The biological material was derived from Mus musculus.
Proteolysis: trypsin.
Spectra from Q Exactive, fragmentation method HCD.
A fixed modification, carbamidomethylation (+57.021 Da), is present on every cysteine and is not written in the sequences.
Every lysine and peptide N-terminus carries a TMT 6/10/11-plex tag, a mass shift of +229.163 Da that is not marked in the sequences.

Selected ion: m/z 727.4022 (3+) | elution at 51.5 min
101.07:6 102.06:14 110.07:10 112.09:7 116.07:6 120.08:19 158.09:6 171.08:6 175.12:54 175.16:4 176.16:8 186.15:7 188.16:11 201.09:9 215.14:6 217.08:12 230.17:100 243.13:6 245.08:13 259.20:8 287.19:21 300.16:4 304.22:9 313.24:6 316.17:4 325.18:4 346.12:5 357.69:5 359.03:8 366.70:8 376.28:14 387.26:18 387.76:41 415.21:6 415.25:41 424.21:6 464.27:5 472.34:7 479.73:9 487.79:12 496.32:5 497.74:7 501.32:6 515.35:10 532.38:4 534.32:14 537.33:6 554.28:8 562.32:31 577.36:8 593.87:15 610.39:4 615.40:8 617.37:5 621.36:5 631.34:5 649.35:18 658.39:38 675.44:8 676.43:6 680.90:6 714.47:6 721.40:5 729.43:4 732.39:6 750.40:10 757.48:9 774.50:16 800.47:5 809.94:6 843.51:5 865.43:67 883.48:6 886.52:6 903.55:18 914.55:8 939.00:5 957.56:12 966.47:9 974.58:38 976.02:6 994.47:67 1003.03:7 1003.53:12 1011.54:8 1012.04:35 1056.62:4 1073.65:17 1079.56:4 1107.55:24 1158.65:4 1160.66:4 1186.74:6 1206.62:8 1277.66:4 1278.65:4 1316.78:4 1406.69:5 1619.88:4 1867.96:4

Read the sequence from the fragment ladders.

Neutral mass 2179.185 Da (precursor m/z 727.4022, 3+).

y series, read from the C-terminus, beginning at water plus a proton (19.018):
y1 175.12: +156.10 = R
y2 532.38: +357.26 = K(+229.16)
y3 675.44: +143.06 = E(+14.02)
y4 774.50: +99.06 = V
y5 903.55: +129.05 = E
y6 974.58: +71.03 = A
y7 1073.65: +99.07 = V
y8 1186.74: +113.09 = L/I
Spacing between the final y ion and MH+: 993.45 = a gap (residues unknown)

b series, read from the N-terminus, starting from a proton (1.007):
b1 287.19: +286.18 = G with the terminal +229.16
b2 415.25: +128.06 = Q
b3 562.32: +147.07 = F
b4 649.35: +87.03 = S
b5 750.40: +101.05 = T
b6 865.43: +115.03 = D
b7 994.47: +129.04 = E
b8 1107.55: +113.08 = L/I
b9 1206.62: +99.07 = V
b10 1277.66: +71.04 = A
b11 1406.69: +129.03 = E

The peptide assignment is GQFSTDELVAEVE[Methyl]KR, for which the calculated mass is 2179.189 Da. The mass differences alone cannot distinguish L from I.

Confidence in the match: 0.90
Peak annotations: 101.07 (imm(Q)); 102.06 (imm(E)); 112.09 (imm(R-NH3)); 120.08 (imm(F)); 158.09 (y1-NH3); 175.12 (y1); 201.09 (internal AE); 215.14 (internal EL-CO); 217.08 (internal TD); 230.17 (cleaved tag); 243.13 (internal EL); 245.08 (internal DE); 259.20 (a1); 287.19 (b1); 300.16 (internal VAE); 346.12 (internal TDE); 387.26 (a2); 387.76 (y4(2+)); 415.25 (b2); 487.79 (y6(2+)); 501.32 (internal E[Methyl]K); 515.35 (y2-NH3); 532.38 (y2); 534.32 (a3); 537.33 (y7(2+)); 562.32 (b3); 593.87 (y8(2+)); 621.36 (a4); 631.34 (b4-H2O); 649.35 (b4); 658.39 (y9(2+)); 675.44 (y3); 721.40 (precursor-H2O(3+)); 729.43 (internal EVE[Methyl]K); 732.39 (b5-H2O); 750.40 (b5); 757.48 (y4-NH3); 774.50 (y4); 809.94 (y12(2+)); 865.43 (b6); 883.48 (y13(2+)); 886.52 (y5-NH3); 903.55 (y5); 939.00 (y14-NH3(2+)); 957.56 (y6-NH3); 966.47 (a7); 974.58 (y6); 994.47 (b7); 1056.62 (y7-NH3); 1073.65 (y7); 1079.56 (a8); 1107.55 (b8); 1186.74 (y8); 1206.62 (b9); 1277.66 (b10); 1278.65 (b10 iso1); 1406.69 (b11)